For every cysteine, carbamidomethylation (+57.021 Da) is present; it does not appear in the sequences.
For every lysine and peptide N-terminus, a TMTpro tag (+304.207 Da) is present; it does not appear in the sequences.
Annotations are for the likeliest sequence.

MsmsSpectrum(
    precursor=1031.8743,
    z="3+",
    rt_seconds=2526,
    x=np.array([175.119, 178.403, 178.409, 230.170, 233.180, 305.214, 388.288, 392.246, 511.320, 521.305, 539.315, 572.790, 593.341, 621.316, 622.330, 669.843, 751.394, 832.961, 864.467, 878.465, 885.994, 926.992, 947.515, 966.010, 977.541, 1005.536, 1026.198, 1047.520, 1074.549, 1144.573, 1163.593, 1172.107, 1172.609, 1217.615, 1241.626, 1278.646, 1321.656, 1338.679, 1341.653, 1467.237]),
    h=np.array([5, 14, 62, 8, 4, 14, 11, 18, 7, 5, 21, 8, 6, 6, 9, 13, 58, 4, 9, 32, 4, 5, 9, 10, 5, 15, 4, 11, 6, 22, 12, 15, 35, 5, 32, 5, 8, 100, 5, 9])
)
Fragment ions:
1338.679 y12
751.394 b4
1241.626 y11
878.465 b10 2+
1144.573 y10
539.315 b2
392.246 b1
1005.536 int. PVTDCK
305.214 whole tag
669.843 y12 2+
1163.593 b8
1047.520 y9
966.010 y14 2+
947.515 b6
622.330 y5
572.790 y10 2+
1321.656 y12-NH3
511.320 a2
621.316 y11 2+
593.341 int. CK
175.119 y1
926.992 b11 2+
521.305 b2-H2O
1026.198 p-NH3 3+
885.994 y13 2+
Ranked matches:
* SFPDPVTDCKPPPPAQEFQTAR 0.99
Modifications: only the fixed ones | Molecular formula: C126[13C]14H215N31[15N]4O41S | Theoretical neutral mass: 3092.5887 Da | Precursor mass error: +4.0 ppm | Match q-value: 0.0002 | Species: Homo sapiens

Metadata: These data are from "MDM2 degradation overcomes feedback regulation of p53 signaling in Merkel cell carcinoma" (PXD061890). Sample: Homo sapiens. Proteolysis: trypsin. The instrument in this experiment was Orbitrap Fusion Lumos; ions were fragmented by HCD.